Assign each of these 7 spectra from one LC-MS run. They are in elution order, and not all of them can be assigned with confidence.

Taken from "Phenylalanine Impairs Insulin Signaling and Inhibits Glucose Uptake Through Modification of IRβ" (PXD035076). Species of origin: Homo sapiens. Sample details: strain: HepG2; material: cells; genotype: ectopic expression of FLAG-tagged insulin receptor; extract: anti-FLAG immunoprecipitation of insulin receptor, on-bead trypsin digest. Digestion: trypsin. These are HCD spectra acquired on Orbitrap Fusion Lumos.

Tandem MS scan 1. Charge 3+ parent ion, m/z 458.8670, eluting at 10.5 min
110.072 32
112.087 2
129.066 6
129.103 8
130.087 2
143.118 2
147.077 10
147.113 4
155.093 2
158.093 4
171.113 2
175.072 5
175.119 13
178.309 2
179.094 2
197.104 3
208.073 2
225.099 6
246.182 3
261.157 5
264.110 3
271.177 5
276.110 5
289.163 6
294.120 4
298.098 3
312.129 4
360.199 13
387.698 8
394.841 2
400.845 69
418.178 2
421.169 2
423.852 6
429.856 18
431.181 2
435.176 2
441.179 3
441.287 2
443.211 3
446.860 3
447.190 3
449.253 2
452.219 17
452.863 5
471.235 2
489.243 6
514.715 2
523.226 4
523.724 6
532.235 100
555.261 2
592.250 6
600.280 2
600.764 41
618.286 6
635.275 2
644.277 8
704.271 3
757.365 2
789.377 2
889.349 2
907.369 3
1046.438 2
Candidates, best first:
#1 SSHC(+57.02)Q(+0.98)REEAGGR [0.99]
Chemical formula: C51H83N21O22S | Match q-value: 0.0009 | Protein's organism: Homo sapiens
Peaks accounted for:
110.072 32 Imm-H
112.087 2 Imm-R-17
129.066 6 internal AG
129.103 8 none
130.087 2 none
143.118 2 none
147.077 10 a2
147.113 4 none
155.093 2 none
158.093 4 y1-17
171.113 2 none
175.072 5 b2
175.119 13 y1
178.309 2 none
179.094 2 none
197.104 3 internal SH-28
208.073 2 none
225.099 6 internal SH
246.182 3 none
261.157 5 none
264.110 3 none
271.177 5 none
276.110 5 none
289.163 6 y3
294.120 4 b3-18
298.098 3 internal HC(+57.02)
312.129 4 b3
360.199 13 y4
387.698 8 y7^2+
394.841 2 none
400.845 69 y10^3+
418.178 2 none
421.169 2 none
423.852 6 none
429.856 18 y11^3+
431.181 2 none
435.176 2 none
441.179 3 none
441.287 2 none
443.211 3 y8-18^2+
446.860 3 none
447.190 3 none
449.253 2 none
452.219 17 y8^2+
452.863 5 p-18^3+
471.235 2 y5-18
489.243 6 y5
514.715 2 none
523.226 4 y9-18^2+
523.724 6 y9-17^2+
532.235 100 y9^2+
555.261 2 none
592.250 6 y10-17^2+
600.280 2 y6-18
600.764 41 y10^2+
618.286 6 y6
635.275 2 y11-18^2+
644.277 8 y11^2+
704.271 3 none
757.365 2 y7-17
789.377 2 none
889.349 2 none
907.369 3 none
1046.438 2 y9-17

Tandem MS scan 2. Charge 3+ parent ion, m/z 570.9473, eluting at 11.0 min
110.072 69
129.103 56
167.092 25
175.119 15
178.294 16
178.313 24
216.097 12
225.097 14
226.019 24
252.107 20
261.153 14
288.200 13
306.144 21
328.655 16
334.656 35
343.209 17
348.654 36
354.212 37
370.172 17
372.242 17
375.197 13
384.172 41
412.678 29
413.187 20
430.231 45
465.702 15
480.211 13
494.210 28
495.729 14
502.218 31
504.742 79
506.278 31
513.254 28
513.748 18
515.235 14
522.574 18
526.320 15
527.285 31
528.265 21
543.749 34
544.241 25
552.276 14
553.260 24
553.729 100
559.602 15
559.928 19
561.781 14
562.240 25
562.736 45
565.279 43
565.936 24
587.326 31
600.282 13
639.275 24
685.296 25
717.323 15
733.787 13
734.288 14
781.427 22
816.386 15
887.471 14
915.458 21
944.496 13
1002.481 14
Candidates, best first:
#1 RQGC(+57.02)HQYVIH(+57.02)NNK [0.70]
Peaks accounted for:
110.072 69 Imm-H
129.103 56 y1-18
167.092 25 none
175.119 15 none
178.294 16 none
178.313 24 none
216.097 12 none
225.097 14 none
226.019 24 none
252.107 20 none
261.153 14 y2
288.200 13 none
306.144 21 none
328.655 16 none
334.656 35 none
343.209 17 none
348.654 36 none
354.212 37 none
370.172 17 none
372.242 17 none
375.197 13 y3
384.172 41 b6^2+
412.678 29 none
413.187 20 none
430.231 45 none
465.702 15 b7^2+
480.211 13 none
494.210 28 none
495.729 14 none
502.218 31 b4
504.742 79 none
506.278 31 none
513.254 28 none
513.748 18 none
515.235 14 b8^2+
522.574 18 none
526.320 15 none
527.285 31 none
528.265 21 y8-17^2+
543.749 34 none
544.241 25 none
552.276 14 none
553.260 24 none
553.729 100 none
559.602 15 none
559.928 19 none
561.781 14 none
562.240 25 none
562.736 45 none
565.279 43 none
565.936 24 none
587.326 31 none
600.282 13 none
639.275 24 b5
685.296 25 none
717.323 15 b11-17^2+
733.787 13 none
734.288 14 none
781.427 22 y6
816.386 15 none
887.471 14 none
915.458 21 none
944.496 13 y7
1002.481 14 none

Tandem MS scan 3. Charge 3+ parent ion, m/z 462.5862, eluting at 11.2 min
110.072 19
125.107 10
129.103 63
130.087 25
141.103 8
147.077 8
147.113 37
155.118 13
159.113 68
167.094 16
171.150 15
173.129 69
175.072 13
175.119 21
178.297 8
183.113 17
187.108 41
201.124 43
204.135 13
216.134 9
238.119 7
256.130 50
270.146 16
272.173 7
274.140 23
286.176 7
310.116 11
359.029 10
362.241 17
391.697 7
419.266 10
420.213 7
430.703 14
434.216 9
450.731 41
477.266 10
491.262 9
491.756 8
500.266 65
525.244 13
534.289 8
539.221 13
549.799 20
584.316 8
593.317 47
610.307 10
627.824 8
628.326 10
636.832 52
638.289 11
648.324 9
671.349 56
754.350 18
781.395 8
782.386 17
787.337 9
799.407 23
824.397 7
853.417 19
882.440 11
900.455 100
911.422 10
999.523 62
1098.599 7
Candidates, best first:
#1 LSSVVTQHD(+57.02)SKK [0.45]
#2 LSSVVTQH(+57.02)DSKK [0.25]
Too few site-determining ions to place the modification firmly.
Peaks accounted for, assuming the first:
110.072 19 Imm-H
125.107 10 none
129.103 63 y1-18
130.087 25 y1-17
141.103 8 none
147.077 8 internal SS-28
147.113 37 y1
155.118 13 none
159.113 68 internal SV-28
167.094 16 none
171.150 15 none
173.129 69 a2
175.072 13 internal SS
175.119 21 none
178.297 8 none
183.113 17 b2-18
187.108 41 internal SV
201.124 43 b2
204.135 13 none
216.134 9 internal SK
238.119 7 none
256.130 50 internal SSV-18
270.146 16 b3-18
272.173 7 none
274.140 23 internal SSV
286.176 7 internal SVV
310.116 11 internal HD(+57.02)
359.029 10 none
362.241 17 y3
391.697 7 y6-17^2+
419.266 10 none
420.213 7 none
430.703 14 none
434.216 9 none
450.731 41 y7^2+
477.266 10 none
491.262 9 y8-18^2+
491.756 8 y8-17^2+
500.266 65 y8^2+
525.244 13 internal HD(+57.02)SK
534.289 8 y4
539.221 13 internal TQHD(+57.02)
549.799 20 y9^2+
584.316 8 y10-18^2+
593.317 47 y10^2+
610.307 10 none
627.824 8 y11-18^2+
628.326 10 y11-18^2+ 13C
636.832 52 y11^2+
638.289 11 none
648.324 9 none
671.349 56 y5
754.350 18 none
781.395 8 y6-18
782.386 17 y6-17
787.337 9 none
799.407 23 y6
824.397 7 none
853.417 19 none
882.440 11 y7-18
900.455 100 y7
911.422 10 none
999.523 62 y8
1098.599 7 y9

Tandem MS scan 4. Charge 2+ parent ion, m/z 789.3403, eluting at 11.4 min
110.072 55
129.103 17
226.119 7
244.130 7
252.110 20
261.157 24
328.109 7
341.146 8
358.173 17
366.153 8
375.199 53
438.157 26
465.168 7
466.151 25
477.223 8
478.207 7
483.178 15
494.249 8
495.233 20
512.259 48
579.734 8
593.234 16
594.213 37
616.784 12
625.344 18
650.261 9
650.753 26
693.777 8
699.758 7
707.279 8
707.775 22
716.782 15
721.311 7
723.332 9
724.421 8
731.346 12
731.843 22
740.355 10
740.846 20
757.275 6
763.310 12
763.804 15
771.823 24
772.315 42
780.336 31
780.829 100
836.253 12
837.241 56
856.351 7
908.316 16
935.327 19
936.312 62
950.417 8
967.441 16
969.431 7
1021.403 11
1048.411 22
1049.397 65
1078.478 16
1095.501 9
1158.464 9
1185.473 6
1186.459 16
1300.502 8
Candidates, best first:
#1 QGC(+57.02)HQY(+79.97)VIHNNK [0.99]
Chemical formula: C63H97N22O22PS | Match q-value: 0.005 | Protein's organism: Homo sapiens
Peaks accounted for:
110.072 55 Imm-H
129.103 17 y1-18
226.119 7 none
244.130 7 y2-17
252.110 20 internal HN
261.157 24 y2
328.109 7 b3-18
341.146 8 none
358.173 17 y3-17
366.153 8 internal HNN
375.199 53 y3
438.157 26 none
465.168 7 b4-18
466.151 25 b4-17
477.223 8 none
478.207 7 none
483.178 15 b4
494.249 8 y4-18
495.233 20 y4-17
512.259 48 y4
579.734 8 none
593.234 16 none
594.213 37 b5-17
616.784 12 y9^2+
625.344 18 y5
650.261 9 b10-18^2+
650.753 26 b10-17^2+
693.777 8 none
699.758 7 none
707.279 8 b11-18^2+
707.775 22 b11-17^2+
716.782 15 none
721.311 7 none
723.332 9 none
724.421 8 none
731.346 12 none
731.843 22 none
740.355 10 p-98^2+
740.846 20 none
757.275 6 none
763.310 12 none
763.804 15 none
771.823 24 none
772.315 42 none
780.336 31 p-18^2+
780.829 100 p-17^2+
836.253 12 b6-18
837.241 56 b6-17
856.351 7 none
908.316 16 none
935.327 19 b7-18
936.312 62 b7-17
950.417 8 y7-17
967.441 16 y7
969.431 7 none
1021.403 11 none
1048.411 22 b8-18
1049.397 65 b8-17
1078.478 16 y8-17
1095.501 9 y8
1158.464 9 none
1185.473 6 b9-18
1186.459 16 b9-17
1300.502 8 b10-17

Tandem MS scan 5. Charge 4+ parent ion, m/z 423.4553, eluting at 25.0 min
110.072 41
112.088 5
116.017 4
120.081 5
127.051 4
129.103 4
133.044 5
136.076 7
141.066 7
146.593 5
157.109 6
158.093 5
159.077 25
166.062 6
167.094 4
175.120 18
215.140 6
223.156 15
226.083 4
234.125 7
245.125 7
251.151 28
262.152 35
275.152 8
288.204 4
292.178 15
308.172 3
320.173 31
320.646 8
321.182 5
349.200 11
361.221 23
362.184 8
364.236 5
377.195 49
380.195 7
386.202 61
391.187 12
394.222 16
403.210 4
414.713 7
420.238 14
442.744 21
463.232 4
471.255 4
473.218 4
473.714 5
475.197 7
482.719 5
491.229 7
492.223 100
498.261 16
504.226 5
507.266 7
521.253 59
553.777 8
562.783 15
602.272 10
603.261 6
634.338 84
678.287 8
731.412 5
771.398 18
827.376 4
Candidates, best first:
#1 RYGDE(+57.02)ELHLC(+57.02)VSR [0.75]
Peaks accounted for:
110.072 41 Imm-H
112.088 5 Imm-R-17
116.017 4 none
120.081 5 none
127.051 4 none
129.103 4 none
133.044 5 Imm-C(cam)
136.076 7 Imm-Y
141.066 7 none
146.593 5 none
157.109 6 y1-18
158.093 5 y1-17
159.077 25 none
166.062 6 none
167.094 4 none
175.120 18 y1
215.140 6 none
223.156 15 internal LH-28
226.083 4 none
234.125 7 none
245.125 7 y2-17
251.151 28 internal LH
262.152 35 y2
275.152 8 none
288.204 4 none
292.178 15 a2
308.172 3 none
320.173 31 b2
320.646 8 none
321.182 5 none
349.200 11 a3
361.221 23 y3
362.184 8 internal ELH-18
364.236 5 internal LHL
377.195 49 b3
380.195 7 internal ELH
386.202 61 y6^2+
391.187 12 none
394.222 16 none
403.210 4 none
414.713 7 none
420.238 14 none
442.744 21 y7^2+
463.232 4 none
471.255 4 none
473.218 4 none
473.714 5 none
475.197 7 b4-17
482.719 5 none
491.229 7 none
492.223 100 b4
498.261 16 y8-18^2+
504.226 5 y4-17
507.266 7 y8^2+
521.253 59 y4
553.777 8 none
562.783 15 none
602.272 10 none
603.261 6 none
634.338 84 y5
678.287 8 b5
731.412 5 none
771.398 18 y6
827.376 4 none

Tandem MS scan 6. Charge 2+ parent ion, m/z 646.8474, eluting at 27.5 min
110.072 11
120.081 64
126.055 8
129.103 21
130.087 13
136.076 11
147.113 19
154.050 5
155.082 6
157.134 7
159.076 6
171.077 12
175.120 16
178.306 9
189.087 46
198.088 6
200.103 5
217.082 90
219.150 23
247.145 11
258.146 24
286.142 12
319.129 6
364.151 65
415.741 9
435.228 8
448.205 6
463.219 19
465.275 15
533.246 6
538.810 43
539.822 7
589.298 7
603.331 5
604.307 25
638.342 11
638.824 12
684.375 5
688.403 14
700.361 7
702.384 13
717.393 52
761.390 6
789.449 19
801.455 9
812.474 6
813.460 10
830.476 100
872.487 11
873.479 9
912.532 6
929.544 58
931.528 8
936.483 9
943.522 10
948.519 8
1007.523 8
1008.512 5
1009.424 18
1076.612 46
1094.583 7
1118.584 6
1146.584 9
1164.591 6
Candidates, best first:
#1 SEFVILRD(+57.02)EK [0.70]
Peaks accounted for:
110.072 11 none
120.081 64 Imm-F
126.055 8 none
129.103 21 y1-18
130.087 13 y1-17
136.076 11 none
147.113 19 y1
154.050 5 none
155.082 6 none
157.134 7 none
159.076 6 none
171.077 12 none
175.120 16 none
178.306 9 none
189.087 46 a2
198.088 6 none
200.103 5 none
217.082 90 b2
219.150 23 internal FV-28
247.145 11 internal FV
258.146 24 y2-18
286.142 12 none
319.129 6 none
364.151 65 b3
415.741 9 y6^2+
435.228 8 a4
448.205 6 y3
463.219 19 b4
465.275 15 y7^2+
533.246 6 none
538.810 43 y8^2+
539.822 7 none
589.298 7 none
603.331 5 y9^2+
604.307 25 y4
638.342 11 none
638.824 12 none
684.375 5 none
688.403 14 none
700.361 7 y5-17
702.384 13 none
717.393 52 y5
761.390 6 none
789.449 19 none
801.455 9 none
812.474 6 none
813.460 10 none
830.476 100 y6
872.487 11 none
873.479 9 none
912.532 6 none
929.544 58 y7
931.528 8 none
936.483 9 none
943.522 10 none
948.519 8 none
1007.523 8 none
1008.512 5 none
1009.424 18 none
1076.612 46 y8
1094.583 7 none
1118.584 6 a9
1146.584 9 b9
1164.591 6 none

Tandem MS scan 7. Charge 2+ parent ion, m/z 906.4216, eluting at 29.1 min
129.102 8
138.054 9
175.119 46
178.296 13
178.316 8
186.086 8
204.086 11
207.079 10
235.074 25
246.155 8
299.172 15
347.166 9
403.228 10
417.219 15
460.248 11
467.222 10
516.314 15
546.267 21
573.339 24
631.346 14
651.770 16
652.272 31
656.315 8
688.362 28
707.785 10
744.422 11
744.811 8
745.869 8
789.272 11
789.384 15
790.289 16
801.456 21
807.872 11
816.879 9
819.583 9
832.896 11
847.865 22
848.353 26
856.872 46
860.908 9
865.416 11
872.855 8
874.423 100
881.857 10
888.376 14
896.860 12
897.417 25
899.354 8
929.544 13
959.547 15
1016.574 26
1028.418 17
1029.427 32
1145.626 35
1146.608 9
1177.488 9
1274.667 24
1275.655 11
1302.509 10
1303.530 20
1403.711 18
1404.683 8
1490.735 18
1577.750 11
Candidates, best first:
#1 M(+15.99)SSSEEESKIDLLD(+57.02)R [0.55]
#2 M(+15.99)SSSEEESKID(+57.02)LLDR [0.15]
Too few site-determining ions to place the modification firmly.
Peaks accounted for, assuming the first:
129.102 8 none
138.054 9 none
175.119 46 y1
178.296 13 none
178.316 8 none
186.086 8 none
204.086 11 none
207.079 10 a2
235.074 25 b2
246.155 8 none
299.172 15 none
347.166 9 y2
403.228 10 none
417.219 15 none
460.248 11 y3
467.222 10 none
516.314 15 none
546.267 21 none
573.339 24 y4
631.346 14 none
651.770 16 none
652.272 31 none
656.315 8 none
688.362 28 y5
707.785 10 none
744.422 11 none
744.811 8 none
745.869 8 y12^2+
789.272 11 none
789.384 15 y13^2+
790.289 16 none
801.456 21 y6
807.872 11 none
816.879 9 none
819.583 9 none
832.896 11 y14^2+
847.865 22 none
848.353 26 none
856.872 46 none
860.908 9 none
865.416 11 none
872.855 8 none
874.423 100 p-64^2+
881.857 10 none
888.376 14 none
896.860 12 none
897.417 25 p-18^2+
899.354 8 none
929.544 13 y7
959.547 15 none
1016.574 26 y8
1028.418 17 none
1029.427 32 none
1145.626 35 y9
1146.608 9 none
1177.488 9 none
1274.667 24 y10
1275.655 11 none
1302.509 10 none
1303.530 20 none
1403.711 18 y11
1404.683 8 none
1490.735 18 y12
1577.750 11 y13